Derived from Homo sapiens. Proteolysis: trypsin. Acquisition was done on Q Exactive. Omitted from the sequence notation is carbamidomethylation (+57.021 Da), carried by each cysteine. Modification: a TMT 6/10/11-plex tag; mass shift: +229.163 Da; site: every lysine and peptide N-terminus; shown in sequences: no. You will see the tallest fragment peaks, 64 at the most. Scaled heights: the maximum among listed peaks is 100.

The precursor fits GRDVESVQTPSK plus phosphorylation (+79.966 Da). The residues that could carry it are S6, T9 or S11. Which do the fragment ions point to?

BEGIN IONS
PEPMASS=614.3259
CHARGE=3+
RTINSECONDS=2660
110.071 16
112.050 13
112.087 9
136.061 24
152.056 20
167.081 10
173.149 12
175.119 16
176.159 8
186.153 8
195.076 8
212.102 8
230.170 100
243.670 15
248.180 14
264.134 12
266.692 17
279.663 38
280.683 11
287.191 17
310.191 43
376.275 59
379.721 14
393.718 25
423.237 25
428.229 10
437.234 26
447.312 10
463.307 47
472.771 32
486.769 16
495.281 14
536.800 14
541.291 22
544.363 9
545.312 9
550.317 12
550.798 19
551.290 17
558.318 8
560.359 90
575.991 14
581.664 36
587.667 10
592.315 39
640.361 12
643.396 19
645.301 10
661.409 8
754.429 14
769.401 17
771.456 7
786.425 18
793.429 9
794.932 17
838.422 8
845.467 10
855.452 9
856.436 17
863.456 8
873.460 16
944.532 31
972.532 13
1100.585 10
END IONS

T9 accounts for y3^2 at 280.683, y2 at 463.307 and y3 at 560.359, which S11 cannot do. T9, not S6, is consistent with b6^2 at 437.234, b8^2 at 550.798 and b6 at 873.460. GRDVESVQT(ph)PSK, with T9 as the site.

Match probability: 0.99
Peak annotations: y1 376.275; y2 463.307; y3 560.359; y3^2 280.683; b1 287.191; b3 558.318; b3^2 279.663; b5 786.425; b5^2 393.718; b6 873.460; b6^2 437.234; b7 972.532; b7^2 486.769; b8 1100.585; b8^2 550.798; y4-H3PO4 643.396; y5-H3PO4 771.456; b3-NH3 541.291; b4-NH3 640.361; b5-NH3 769.401; b6-H2O 855.452; b6-NH3 856.436; b6-H2O^2 428.229; b9-H3PO4^2 592.315; a6 845.467; a7 944.532; prec-H3PO4^3 581.664; immonium R-NH3 112.087; intact tag 230.170